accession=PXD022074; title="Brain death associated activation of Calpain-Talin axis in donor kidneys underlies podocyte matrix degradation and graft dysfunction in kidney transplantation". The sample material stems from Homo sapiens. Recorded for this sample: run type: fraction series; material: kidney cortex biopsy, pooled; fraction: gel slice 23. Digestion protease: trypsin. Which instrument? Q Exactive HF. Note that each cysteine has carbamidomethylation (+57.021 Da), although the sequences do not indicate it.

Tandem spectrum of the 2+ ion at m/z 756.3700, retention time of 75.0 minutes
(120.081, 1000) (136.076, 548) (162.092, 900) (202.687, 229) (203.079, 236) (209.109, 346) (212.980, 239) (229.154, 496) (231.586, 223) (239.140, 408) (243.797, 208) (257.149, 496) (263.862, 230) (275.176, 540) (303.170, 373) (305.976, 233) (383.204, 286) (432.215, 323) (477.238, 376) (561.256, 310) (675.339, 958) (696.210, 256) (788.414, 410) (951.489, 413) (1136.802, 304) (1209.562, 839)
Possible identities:
1. (ac)-FLEEYLSSTPQR: probable, 85%
2. something unlisted: outside chance, 15%
Modified residues: acetylation on the N-terminus | Share of listed intensity explained: 62% | Bond coverage: 6 of 11 | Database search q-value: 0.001 | Species: Homo sapiens | Stretches of unproven order: F1-L2, S7-P10, Q11-R12
Identified fragments:
F immonium 120.081
Y immonium 136.076
a1 162.092
a2 275.176
b2 303.170
y3-NH3 383.204
b3 432.215
b4 561.256
y6 675.339
y7 788.414
y8 951.489
b10 1209.562